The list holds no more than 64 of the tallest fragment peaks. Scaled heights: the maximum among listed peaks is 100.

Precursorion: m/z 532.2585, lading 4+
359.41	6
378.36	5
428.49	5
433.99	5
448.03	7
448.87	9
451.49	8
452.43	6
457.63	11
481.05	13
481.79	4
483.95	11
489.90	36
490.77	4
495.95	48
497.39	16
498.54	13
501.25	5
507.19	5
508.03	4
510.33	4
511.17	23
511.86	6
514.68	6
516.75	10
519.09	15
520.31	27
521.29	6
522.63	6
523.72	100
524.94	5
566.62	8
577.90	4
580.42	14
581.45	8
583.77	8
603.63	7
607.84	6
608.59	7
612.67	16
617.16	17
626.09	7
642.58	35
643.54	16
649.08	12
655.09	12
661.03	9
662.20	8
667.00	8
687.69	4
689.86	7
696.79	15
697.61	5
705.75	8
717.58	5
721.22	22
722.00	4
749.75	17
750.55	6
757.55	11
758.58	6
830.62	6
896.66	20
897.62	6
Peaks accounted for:
y4 378.36
y6 +SD 580.42
y7 +H 717.58
y11^2 566.62
y12^2 +T 617.16
y13^3 +H 457.63
y14^3 +D 495.95
b4 428.49
b6 +VD 642.58
b7 +D 757.55
b11^2 612.67
b13^2 +VS 705.75
b19^3 661.03
y10^2 or b14^3 516.75
b6+i 643.54
b7+i 758.58
Leading candidate: RASLVDDHTVEVSHSDGSSK, 99%
Theoretical neutral mass: 2125.0036 Da
Bond coverage: 10 of 19
Neutral mass: 2125.005 Da
Order taken from the database: R1-L4, V5-D6, V10-E11, V12-S13, S15-D16, G17-S19

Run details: Species: Selaginella moellendorffii. Recorded for this sample: run type: fraction series; material: green tissue; extract: native protein extract, size exclusion chromatography; fraction: SEC fraction 23. The sample was digested using trypsin. Instrument used: Orbitrap Fusion Lumos. Fragment tolerance: 0.5 m/z.